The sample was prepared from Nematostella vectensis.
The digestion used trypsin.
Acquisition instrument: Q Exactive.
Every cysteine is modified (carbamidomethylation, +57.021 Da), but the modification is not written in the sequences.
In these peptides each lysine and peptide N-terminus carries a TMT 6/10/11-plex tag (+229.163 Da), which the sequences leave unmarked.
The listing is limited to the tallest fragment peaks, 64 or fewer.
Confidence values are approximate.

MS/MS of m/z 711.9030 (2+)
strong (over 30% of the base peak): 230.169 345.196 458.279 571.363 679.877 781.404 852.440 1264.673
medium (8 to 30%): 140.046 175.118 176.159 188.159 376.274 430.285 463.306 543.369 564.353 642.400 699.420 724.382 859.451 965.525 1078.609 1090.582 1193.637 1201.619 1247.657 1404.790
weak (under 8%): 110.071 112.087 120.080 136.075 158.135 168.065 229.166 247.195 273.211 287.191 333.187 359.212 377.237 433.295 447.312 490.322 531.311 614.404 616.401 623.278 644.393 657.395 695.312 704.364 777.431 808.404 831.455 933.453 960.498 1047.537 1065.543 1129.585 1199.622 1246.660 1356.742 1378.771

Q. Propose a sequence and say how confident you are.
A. DLLAGCTSK - 99%

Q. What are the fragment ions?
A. 376.274 is y1 | 463.306 is y2 | 564.353 is y3 | 724.382 is y4 | 781.404 is y5 | 852.440 is y6 | 965.525 is y7 | 1078.609 is y8 | 345.196 is b1 | 458.279 is b2 | 571.363 is b3 | 642.400 is b4 | 699.420 is b5 | 859.451 is b6 | 960.498 is b7 | 1047.537 is b8 | 430.285 is a2 | 543.369 is a3 | 614.404 is a4 | 831.455 is a6 | 230.169 is intact tag

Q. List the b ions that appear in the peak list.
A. b1, b2, b3, b4, b5, b6, b7 and b8.